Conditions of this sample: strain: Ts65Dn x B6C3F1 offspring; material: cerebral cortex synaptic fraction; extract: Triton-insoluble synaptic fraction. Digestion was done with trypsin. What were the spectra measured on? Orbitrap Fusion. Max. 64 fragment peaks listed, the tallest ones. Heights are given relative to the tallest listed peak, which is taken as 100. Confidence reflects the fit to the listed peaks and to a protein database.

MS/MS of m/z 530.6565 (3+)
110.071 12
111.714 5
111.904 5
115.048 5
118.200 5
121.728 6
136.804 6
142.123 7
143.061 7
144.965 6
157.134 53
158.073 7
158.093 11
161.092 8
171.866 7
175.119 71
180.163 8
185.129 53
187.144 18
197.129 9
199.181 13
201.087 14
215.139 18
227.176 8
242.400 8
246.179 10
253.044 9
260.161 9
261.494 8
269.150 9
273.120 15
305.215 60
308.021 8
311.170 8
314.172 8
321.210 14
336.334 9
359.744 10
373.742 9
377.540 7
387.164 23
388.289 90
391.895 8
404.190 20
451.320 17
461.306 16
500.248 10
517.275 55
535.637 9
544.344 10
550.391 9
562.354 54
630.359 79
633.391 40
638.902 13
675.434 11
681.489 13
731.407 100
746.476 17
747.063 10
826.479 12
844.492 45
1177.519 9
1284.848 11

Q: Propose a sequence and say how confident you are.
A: LAEK(tmtpro)LTILNDR
Estimated confidence: very strong

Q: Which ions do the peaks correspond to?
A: 175.119: y1 +R | 404.190: y3 +ND | 517.275: y4 +L | 630.359: y5 +I | 731.407: y6 +T | 844.492: y7 +L | 638.902: y8++ +K(tmtpro) | 185.129: b2 +LA | 314.172: b3 +E | 746.476: b4 +K(tmtpro) | 373.742: b4++ | 158.093: y1-NH3 | 273.120: y2-NH3 | 387.164: y3-NH3 | 500.248: y4-NH3 | 826.479: y7-H2O | 157.134: a2 | 187.144: int(LT-CO) | 197.129: int(LT-H2O) | 199.181: int(IL-CO) | 201.087: int(AE) | 215.139: int(LT) | 227.176: int(IL) | 544.344: int(EK(tmtpro)-H2O) | 562.354: int(EK(tmtpro)) | 633.391: int(AEK(tmtpro)) | 675.434: int(EK(tmtpro)L) | 305.215: cleaved tag

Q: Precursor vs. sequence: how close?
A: The calculated m/z equals 530.6564; accordingly, the error equals +0.2 ppm.